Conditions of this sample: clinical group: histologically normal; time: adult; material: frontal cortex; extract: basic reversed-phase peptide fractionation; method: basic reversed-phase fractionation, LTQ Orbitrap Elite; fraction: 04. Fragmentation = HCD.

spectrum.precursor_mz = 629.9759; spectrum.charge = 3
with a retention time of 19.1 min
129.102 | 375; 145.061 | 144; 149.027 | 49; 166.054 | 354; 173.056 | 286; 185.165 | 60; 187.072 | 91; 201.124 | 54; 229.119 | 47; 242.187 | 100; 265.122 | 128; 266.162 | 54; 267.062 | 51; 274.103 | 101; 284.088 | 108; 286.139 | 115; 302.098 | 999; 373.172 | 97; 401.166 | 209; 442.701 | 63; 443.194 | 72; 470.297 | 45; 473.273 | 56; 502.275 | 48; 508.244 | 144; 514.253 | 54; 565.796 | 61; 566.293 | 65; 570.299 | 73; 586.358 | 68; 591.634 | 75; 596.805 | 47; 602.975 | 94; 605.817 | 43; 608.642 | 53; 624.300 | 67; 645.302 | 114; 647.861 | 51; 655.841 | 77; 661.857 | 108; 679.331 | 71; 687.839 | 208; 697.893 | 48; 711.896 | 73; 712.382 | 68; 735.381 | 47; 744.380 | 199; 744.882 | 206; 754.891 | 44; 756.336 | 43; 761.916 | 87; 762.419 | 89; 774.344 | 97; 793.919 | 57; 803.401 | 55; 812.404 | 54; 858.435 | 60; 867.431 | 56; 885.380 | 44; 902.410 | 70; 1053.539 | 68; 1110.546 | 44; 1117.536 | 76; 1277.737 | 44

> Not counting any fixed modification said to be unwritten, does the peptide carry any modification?
Yes, the peptide is modified: oxidation on M16.

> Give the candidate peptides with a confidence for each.
DGEVIKESKQEHKDVM(ox), almost certain

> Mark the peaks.
145.061 a2, 166.054 y1, 173.056 b2, 187.072 internal GE, 201.124 y2-CH4SO, 229.119 internal EV, 242.187 internal IK, 265.122 y2, 266.162 internal HK, 274.103 a3, 284.088 b3-H2O, 286.139 internal GEV, 302.098 b3, 373.172 a4, 401.166 b4, 442.701 y7-H2O^2, 443.194 y7-NH3^2, 470.297 internal EVIK, 473.273 internal KESK, 508.244 y4, 514.253 b5, 591.634 y15^3, 608.642 precursor-CH4SO^3, 624.300 precursor-NH3^3, 645.302 y5, 655.841 y11-CH4SO^2, 679.331 y11-NH3^2, 687.839 y11^2, 712.382 y12-CH4SO^2, 735.381 y12-H2O^2, 744.380 y12^2, 744.882 y12^2 13C, 754.891 b13^2, 756.336 y6-H2O, 761.916 y13-CH4SO^2, 762.419 y13-CH4SO^2 13C, 774.344 y6, 793.919 y13^2, 803.401 b14-H2O^2, 812.404 b14^2, 885.380 y7-NH3, 902.410 y7, 1053.539 y9-CH4SO, 1117.536 y9